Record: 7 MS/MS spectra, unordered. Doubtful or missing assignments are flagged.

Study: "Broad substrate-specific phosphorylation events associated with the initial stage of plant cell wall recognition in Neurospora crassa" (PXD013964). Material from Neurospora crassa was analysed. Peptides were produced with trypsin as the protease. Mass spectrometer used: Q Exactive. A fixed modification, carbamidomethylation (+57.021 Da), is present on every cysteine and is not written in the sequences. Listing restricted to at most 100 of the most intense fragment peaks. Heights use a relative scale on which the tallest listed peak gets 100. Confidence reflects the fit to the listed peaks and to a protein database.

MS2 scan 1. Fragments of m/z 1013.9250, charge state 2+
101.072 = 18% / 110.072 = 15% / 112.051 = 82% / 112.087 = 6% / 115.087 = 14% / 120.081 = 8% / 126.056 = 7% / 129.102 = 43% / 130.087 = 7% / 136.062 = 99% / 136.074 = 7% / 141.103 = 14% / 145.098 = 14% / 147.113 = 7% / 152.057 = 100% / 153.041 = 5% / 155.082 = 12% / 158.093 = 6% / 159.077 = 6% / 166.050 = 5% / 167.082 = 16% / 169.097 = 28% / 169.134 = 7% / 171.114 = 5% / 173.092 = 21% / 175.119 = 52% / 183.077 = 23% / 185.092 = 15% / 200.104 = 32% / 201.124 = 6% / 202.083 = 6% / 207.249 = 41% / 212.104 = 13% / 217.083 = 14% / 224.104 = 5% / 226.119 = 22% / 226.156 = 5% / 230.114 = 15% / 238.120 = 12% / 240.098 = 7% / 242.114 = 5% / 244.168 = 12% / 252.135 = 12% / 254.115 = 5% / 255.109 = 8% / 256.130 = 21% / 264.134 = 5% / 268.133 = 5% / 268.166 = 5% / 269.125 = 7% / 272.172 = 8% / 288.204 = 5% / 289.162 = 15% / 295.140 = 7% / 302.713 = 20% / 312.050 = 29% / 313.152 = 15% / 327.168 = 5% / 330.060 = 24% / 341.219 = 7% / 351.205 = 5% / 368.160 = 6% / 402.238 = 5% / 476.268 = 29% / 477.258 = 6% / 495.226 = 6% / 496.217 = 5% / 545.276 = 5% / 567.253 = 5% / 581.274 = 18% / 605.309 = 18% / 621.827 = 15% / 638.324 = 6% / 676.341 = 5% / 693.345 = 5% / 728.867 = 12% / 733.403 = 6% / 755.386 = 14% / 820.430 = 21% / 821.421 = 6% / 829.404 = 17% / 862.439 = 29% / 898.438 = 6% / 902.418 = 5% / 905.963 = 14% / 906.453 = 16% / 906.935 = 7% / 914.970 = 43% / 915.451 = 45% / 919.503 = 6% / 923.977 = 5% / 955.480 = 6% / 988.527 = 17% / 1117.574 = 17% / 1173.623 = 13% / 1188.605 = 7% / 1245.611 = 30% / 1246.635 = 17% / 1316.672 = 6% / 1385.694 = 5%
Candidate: TAS[Phospho]NASAGAES[Phospho]VSKEGMIR selected as M+1
Assignment confidence: 70%
Other possibilities: TASNAS[Phospho]AGAES[Phospho]VSKEGMIR selected as M+1 (20%); T[Phospho]ASNASAGAES[Phospho]VSKEGMIR selected as M+1 (5%)
Positional isomers that this scan does not fully resolve.
From protein: Rho GTPase activator (NCU00196, U9W393); Protein positions: 385-403; Neutral mass: 2025.835 Da (M+1 peak)
Annotated peaks for the first candidate: 175.12 [y1], 476.27 [y4], 820.43 [y7], 173.09 [b2], 605.31 [y5], 988.53 [y9-H3PO4], 1117.57 [y10-H3PO4], 145.10 [a2], 155.08 [b2-H2O], 1188.61 [y11-H3PO4], 112.09 [imm(R-NH3)], 1316.67 [y13-H3PO4], 158.09 [y1-NH3], 733.40 [y6], 919.50 [y8], 242.11 [b3-H3PO4], 288.20 [y2]

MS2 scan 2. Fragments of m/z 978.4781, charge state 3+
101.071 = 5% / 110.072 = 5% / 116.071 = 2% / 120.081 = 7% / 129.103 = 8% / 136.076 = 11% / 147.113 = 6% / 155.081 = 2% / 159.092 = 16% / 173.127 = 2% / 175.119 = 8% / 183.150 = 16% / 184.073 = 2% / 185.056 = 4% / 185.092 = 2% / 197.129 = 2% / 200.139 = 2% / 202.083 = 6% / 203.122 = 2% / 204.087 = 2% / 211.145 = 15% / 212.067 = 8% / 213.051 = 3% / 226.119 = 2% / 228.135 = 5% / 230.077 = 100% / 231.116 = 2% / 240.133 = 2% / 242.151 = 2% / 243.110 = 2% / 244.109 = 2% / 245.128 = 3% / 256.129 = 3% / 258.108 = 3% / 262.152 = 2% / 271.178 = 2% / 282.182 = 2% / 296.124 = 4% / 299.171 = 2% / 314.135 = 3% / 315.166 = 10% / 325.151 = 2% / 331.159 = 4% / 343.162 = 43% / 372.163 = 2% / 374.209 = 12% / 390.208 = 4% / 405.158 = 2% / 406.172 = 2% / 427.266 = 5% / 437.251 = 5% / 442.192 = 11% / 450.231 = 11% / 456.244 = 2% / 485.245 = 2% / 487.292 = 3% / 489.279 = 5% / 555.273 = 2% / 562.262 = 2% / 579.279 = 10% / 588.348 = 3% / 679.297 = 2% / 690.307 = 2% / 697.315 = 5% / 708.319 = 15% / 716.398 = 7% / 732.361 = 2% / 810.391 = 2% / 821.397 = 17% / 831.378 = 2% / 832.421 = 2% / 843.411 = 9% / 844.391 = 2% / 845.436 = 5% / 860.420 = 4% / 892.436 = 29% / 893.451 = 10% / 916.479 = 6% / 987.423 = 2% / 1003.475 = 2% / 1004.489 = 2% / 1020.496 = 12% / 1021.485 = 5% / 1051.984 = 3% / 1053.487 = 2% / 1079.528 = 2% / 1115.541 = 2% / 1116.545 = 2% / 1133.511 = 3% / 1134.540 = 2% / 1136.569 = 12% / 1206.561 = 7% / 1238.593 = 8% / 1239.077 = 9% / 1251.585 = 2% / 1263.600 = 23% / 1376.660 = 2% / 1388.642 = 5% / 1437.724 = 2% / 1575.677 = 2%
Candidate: DNLLPIYLQEASGEHDGYAEGAVVNTR selected as M+2
Assignment confidence: 99%
Modifications: none; Bond coverage: 17 of 26; From protein: tRNA (adenine(58)-N(1))-methyltransferase catalytic subunit TRM61 (NCU04196, Q7S7Q5); Protein positions: 33-59; Neutral mass: 2932.412 Da (M+2 peak)
Annotated peaks: 230.08 [b2], 343.16 [b3], 183.15 [internal LP-CO], 211.15 [internal LP], 374.21 [internal PIY], 1136.57 [y11], 136.08 [imm(Y)], 450.23 [y9-NH3++], 315.17 [a3], 212.07 [b2-H2O], 175.12 [y1], 1238.59 [y23++], 716.40 [y7], 916.48 [y9], 202.08 [a2], 101.07 [imm(Q)], 110.07 [imm(H)], 489.28 [y4], 845.44 [y8], 1388.64 [y13], 228.14 [internal NL], 390.21 [y3], 213.05 [b2-NH3], 487.29 [internal LPIY], 1051.98 [y20++], 1133.51 [y21++], 258.11 [internal QE], 588.35 [y5], 456.24 [b4], 1251.59 [y12], 325.15 [b3-H2O], 1079.53 [y10], 242.15 [internal LQ], 831.38 [y16++], 200.14 [internal NL-CO]

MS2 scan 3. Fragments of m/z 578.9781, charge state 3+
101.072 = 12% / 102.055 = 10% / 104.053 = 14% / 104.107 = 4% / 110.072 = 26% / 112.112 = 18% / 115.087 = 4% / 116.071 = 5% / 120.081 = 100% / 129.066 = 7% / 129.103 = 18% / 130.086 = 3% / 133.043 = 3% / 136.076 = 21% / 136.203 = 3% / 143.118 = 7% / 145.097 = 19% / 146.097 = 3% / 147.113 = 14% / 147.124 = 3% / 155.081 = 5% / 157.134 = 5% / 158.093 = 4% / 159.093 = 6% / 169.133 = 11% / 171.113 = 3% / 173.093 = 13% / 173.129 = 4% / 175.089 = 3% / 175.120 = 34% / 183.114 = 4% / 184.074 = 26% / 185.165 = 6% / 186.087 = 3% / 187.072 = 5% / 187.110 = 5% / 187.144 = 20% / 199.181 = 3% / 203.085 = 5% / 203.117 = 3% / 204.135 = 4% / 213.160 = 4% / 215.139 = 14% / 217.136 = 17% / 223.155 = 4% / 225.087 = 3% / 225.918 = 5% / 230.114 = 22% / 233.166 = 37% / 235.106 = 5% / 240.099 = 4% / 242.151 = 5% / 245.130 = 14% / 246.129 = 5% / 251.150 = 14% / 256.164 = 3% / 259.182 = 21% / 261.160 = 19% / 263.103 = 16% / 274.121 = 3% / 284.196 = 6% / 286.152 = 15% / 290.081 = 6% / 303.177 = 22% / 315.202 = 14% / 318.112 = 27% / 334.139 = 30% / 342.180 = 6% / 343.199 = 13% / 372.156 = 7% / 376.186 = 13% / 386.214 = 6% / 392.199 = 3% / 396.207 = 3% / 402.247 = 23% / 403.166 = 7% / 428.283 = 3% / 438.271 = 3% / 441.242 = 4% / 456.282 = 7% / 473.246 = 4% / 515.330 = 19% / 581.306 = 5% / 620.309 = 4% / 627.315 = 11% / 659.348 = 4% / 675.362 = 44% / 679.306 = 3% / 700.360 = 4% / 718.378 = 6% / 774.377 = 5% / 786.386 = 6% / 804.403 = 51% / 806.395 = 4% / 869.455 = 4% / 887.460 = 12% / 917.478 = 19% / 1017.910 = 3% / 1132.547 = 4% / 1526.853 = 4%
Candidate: TAGILFDVIECLVQR selected as M+1
Assignment confidence: 99%
Modifications: only the fixed ones; Bond coverage: 12 of 14; From protein: DUF676 domain-containing protein (NCU06117, Q7S5H1); Protein positions: 210-224; Neutral mass: 1733.912 Da (M+1 peak)
Annotated peaks: 120.08 [imm(F)], 804.40 [y6], 675.36 [y5], 175.12 [y1], 402.25 [y3], 303.18 [y2], 230.11 [b3], 515.33 [y4], 917.48 [y7], 145.10 [a2], 286.15 [y2-NH3], 315.20 [a4], 376.19 [internal LFD], 343.20 [b4], 173.09 [b2], 101.07 [imm(Q)], 102.06 [imm(E)], 456.28 [b5], 403.17 [internal IEC], 284.20 [internal GIL], 718.38 [b7], 786.39 [y6-H2O], 242.15 [internal AGI], 155.08 [b2-H2O], 158.09 [y1-NH3], 700.36 [b7-H2O], 133.04 [imm(C(cam))], 438.27 [b5-H2O]

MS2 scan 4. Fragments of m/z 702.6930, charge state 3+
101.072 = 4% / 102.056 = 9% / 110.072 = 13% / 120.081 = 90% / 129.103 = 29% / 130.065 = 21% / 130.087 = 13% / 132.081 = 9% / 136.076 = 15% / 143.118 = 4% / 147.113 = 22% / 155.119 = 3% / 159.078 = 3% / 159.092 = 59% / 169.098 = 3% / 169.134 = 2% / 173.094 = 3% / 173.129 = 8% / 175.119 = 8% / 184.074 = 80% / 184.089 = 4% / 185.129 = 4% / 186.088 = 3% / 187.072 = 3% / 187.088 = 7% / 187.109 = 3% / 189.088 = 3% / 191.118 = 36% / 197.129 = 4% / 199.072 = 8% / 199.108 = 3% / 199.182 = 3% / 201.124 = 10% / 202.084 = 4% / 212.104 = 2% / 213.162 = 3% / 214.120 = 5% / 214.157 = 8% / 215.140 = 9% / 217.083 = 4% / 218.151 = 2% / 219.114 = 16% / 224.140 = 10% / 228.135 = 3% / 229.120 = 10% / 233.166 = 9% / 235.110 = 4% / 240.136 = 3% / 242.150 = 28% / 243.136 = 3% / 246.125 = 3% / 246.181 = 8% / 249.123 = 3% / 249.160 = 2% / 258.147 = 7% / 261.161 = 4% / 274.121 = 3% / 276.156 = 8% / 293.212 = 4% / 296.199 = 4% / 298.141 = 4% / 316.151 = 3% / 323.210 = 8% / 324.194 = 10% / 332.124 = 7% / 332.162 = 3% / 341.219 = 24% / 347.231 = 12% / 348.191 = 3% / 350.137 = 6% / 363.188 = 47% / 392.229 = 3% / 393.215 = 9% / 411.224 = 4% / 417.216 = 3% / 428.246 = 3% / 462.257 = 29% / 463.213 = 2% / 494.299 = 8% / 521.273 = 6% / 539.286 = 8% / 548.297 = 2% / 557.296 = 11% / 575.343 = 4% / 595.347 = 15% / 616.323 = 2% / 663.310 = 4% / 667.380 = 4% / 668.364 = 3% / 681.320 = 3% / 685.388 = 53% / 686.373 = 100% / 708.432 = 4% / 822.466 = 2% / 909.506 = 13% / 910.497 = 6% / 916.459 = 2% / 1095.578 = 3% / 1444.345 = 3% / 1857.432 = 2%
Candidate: AFLDSFIESWSNLTFTVK selected as M+1
Assignment confidence: 99%
Modifications: none; Bond coverage: 11 of 17; From protein: Probable enoyl-CoA hydratase, mitochondrial (NCU06448, Q7RYW9); Protein positions: 118-135; Neutral mass: 2105.057 Da (M+1 peak)
Annotated peaks: 120.08 [imm(F)], 159.09 [imm(W)], 191.12 [a2], 129.10 [y1-H2O], 147.11 [y1], 219.11 [b2], 595.35 [y5], 909.51 [y8], 130.09 [y1-NH3], 347.23 [y3], 102.06 [imm(E)], 539.29 [y9-H2O++], 494.30 [y4], 246.18 [y2], 332.12 [internal DSF-H2O], 350.14 [internal DSF], 298.14 [internal LDS-H2O], 708.43 [y6], 663.31 [b6-H2O], 1095.58 [y9], 348.19 [internal SFI], 681.32 [b6], 316.15 [internal LDS], 548.30 [y9++], 822.47 [y7]

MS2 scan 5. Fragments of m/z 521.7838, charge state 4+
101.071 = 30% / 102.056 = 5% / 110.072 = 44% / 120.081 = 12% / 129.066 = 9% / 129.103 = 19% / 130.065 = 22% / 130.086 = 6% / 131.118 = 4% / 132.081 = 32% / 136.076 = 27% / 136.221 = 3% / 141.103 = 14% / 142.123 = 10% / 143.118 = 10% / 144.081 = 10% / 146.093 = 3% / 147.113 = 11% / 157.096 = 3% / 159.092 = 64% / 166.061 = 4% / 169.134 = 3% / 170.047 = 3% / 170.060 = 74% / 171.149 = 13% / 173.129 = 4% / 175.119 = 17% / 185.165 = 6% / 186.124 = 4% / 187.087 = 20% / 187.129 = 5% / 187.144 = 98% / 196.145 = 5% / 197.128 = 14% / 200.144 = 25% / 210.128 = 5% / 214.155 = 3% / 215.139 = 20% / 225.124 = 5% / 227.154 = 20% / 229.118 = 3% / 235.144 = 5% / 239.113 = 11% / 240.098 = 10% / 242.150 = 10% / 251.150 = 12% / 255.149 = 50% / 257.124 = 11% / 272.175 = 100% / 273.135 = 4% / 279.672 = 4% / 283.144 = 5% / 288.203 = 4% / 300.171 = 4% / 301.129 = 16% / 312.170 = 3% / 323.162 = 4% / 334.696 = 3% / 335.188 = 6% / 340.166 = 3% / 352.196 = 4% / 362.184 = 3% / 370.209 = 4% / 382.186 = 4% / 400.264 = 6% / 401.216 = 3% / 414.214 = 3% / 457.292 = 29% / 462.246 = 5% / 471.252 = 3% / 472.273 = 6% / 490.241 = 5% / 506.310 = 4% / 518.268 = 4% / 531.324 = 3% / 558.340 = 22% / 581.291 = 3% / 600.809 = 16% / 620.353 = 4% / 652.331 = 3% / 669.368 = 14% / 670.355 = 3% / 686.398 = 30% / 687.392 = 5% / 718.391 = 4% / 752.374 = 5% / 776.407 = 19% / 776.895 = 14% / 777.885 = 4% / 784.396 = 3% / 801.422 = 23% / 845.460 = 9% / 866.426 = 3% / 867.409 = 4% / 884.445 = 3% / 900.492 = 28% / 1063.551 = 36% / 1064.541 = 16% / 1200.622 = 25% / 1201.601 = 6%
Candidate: WITLQQIHYVDQTGKPR selected as M+1
Assignment confidence: 98%
Modifications: none; Bond coverage: 12 of 16; From protein: ADP-ribose pyrophosphatase (NCU08568, Q7SB27); Protein positions: 78-94; Neutral mass: 2083.106 Da (M+1 peak)
Annotated peaks: 272.18 [y2], 187.14 [internal IT-CO], 159.09 [imm(W)], 255.15 [y2-NH3], 110.07 [imm(H)], 1063.55 [y9], 101.07 [imm(Q)], 686.40 [y6], 457.29 [y4], 900.49 [y8], 136.08 [imm(Y)], 1200.62 [y10], 801.42 [y7], 558.34 [y5], 215.14 [internal IT], 776.41 [y13-H2O++], 175.12 [y1], 301.13 [internal HY], 600.81 [y10++], 776.90 [y13-NH3++], 669.37 [y6-NH3], 197.13 [internal IT-H2O], 251.15 [internal IH], 257.12 [internal QQ], 242.15 [internal LQ], 335.19 [y6-NH3++], 400.26 [y3], 370.21 [internal LQQ], 300.17 [b2], 186.12 [internal GK], 273.14 [internal HY-CO], 279.67 [y5++], 334.70 [y6-H2O++], 784.40 [y7-NH3], 414.21 [internal IHY], 401.22 [b3], 214.16 [internal LQ-CO]

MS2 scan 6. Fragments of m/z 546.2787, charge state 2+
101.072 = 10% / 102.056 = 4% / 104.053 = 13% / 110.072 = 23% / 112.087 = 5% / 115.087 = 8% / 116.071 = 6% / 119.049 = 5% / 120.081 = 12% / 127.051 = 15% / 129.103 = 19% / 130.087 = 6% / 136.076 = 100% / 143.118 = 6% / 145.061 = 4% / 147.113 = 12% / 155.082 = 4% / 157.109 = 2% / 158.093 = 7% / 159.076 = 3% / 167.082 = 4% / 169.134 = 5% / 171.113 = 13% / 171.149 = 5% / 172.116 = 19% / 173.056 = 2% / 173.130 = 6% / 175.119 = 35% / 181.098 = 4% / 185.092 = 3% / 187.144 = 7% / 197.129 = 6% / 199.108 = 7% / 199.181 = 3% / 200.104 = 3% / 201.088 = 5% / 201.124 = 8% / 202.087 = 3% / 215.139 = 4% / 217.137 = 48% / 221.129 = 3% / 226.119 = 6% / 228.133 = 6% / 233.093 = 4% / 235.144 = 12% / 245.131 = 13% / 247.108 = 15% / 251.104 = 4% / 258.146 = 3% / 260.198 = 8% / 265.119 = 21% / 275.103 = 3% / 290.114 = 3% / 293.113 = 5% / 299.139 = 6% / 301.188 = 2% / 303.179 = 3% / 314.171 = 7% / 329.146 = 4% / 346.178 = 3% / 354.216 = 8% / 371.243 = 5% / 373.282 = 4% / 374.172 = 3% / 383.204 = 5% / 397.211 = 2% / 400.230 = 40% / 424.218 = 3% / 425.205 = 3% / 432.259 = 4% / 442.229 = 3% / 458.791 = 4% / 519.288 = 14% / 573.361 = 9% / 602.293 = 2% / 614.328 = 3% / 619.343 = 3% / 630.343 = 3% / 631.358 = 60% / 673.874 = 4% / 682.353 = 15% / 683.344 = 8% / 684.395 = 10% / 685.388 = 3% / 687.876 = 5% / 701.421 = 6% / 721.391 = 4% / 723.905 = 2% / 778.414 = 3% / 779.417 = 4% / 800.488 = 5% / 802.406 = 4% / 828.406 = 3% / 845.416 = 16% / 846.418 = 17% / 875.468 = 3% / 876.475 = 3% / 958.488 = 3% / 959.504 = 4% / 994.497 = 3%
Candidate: MLYYSGLSR selected as M+2
Assignment confidence: 95%
Modifications: none; Bond coverage: 7 of 8; From protein: Peptide chain release factor 3 (NCU07021, Q7S9B4); Protein positions: 76-84; Neutral mass: 1090.543 Da (M+2 peak)
Annotated peaks: 136.08 [imm(Y)], 217.14 [a2], 175.12 [y1], 846.42 [y7 13C], 845.42 [y7], 682.35 [y6], 519.29 [y5], 104.05 [imm(M)], 245.13 [b2], 158.09 [y1-NH3], 112.09 [imm(R-NH3)], 432.26 [y4], 958.49 [y8], 258.15 [internal SGL], 828.41 [b7], 157.11 [y1-H2O]

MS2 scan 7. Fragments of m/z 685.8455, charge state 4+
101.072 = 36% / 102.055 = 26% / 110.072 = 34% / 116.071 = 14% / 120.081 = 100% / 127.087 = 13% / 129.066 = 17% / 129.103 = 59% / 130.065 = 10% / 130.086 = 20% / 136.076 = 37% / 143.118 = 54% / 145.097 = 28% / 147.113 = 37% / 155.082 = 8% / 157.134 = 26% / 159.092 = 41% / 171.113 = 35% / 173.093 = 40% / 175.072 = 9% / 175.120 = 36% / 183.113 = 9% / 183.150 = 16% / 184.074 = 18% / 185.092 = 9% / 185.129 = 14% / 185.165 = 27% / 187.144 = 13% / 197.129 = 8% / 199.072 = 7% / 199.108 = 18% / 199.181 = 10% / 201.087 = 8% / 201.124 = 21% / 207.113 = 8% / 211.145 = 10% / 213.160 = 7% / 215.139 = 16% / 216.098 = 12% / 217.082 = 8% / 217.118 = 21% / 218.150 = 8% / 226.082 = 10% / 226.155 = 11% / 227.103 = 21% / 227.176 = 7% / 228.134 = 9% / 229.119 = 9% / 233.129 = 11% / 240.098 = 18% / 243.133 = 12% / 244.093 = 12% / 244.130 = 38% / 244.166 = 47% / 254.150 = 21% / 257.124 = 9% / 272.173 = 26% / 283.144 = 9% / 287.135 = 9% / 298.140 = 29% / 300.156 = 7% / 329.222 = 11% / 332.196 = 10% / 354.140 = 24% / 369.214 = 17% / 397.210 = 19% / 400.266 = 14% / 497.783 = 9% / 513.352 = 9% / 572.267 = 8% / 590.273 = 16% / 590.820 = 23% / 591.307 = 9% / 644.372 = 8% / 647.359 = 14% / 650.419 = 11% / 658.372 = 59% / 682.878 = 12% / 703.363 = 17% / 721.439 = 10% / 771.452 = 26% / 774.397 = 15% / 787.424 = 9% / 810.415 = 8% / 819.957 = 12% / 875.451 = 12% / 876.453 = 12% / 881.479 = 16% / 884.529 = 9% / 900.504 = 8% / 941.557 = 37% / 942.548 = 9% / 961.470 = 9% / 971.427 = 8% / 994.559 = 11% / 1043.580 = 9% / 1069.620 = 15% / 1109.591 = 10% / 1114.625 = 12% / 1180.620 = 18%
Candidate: EQNLTTDAISSSQAIADLCAHLKPR selected as M+1
Assignment confidence: 70%
Other possibilities: EQNLTTDAISSSQ[Deamidated]AIADLCAHLKPR (20%); EQN[Deamidated]LTTDAISSSQAIADLCAHLKPR (5%)
Deamidation and a 13C precursor both add about 1 Da.
From protein: CwfJ domain-containing protein (NCU02495, Q7SG69); Protein positions: 167-191; Neutral mass: 2739.353 Da (M+1 peak)
Annotated peaks for the first candidate: 175.12 [y1], 101.07 [imm(Q)], 110.07 [imm(H)], 102.06 [a1], 272.17 [y2], 354.14 [b3-H2O], 590.82 [y10++], 240.10 [b2-H2O], 1180.62 [y10], 881.48 [y7], 647.36 [y11++], 400.27 [y3], 682.88 [y12++], 994.56 [y8], 650.42 [y5], 1109.59 [y9], 721.44 [y6], 332.20 [y8+++], 497.78 [y8++], 513.35 [y4]